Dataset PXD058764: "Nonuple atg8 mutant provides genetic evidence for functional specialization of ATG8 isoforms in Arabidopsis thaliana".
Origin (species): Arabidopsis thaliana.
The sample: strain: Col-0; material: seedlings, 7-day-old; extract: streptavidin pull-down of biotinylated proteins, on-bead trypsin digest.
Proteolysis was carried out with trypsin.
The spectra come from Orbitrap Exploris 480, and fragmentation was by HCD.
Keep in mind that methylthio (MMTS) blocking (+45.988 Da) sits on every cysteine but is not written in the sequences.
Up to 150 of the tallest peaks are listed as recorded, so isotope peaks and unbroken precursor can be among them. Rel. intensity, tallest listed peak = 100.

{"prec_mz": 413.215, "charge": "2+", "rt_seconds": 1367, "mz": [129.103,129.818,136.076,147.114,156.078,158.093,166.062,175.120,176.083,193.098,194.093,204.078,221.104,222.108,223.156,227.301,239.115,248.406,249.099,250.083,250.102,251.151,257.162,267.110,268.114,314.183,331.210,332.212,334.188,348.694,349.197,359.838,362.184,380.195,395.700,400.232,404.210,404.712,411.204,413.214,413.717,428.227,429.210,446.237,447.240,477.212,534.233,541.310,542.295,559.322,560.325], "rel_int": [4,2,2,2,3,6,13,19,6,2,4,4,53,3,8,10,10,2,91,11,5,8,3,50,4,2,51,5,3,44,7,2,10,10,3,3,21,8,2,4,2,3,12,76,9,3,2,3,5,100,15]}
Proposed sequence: EHLDGVR
Match probability: 99%
Modifications: none; Formula: C34H56N12O12; Observed mass: 824.415 Da
Ions assigned:
y1-NH3: 158.093
y1: 175.120
int(HL-CO): 223.156
a2: 239.115
b2-H2O: 249.099
b2-H2O isotope: 250.102
int(HL): 251.151
y2-NH3: 257.162
b2: 267.110
b2 isotope: 268.114
y3-NH3: 314.183
y3: 331.210
y3 isotope: 332.212
y6²⁺: 348.694
y6²⁺ isotope: 349.197
b3-H2O: 362.184
b3: 380.195
parent-H2O²⁺: 404.210
parent-H2O²⁺ isotope: 404.712
parent²⁺: 413.214
parent²⁺ isotope: 413.717
y4-H2O: 428.227
y4-NH3: 429.210
y4: 446.237
y4 isotope: 447.240
b4-H2O: 477.212
b5-H2O: 534.233
y5-H2O: 541.310
y5-NH3: 542.295
y5: 559.322
y5 isotope: 560.325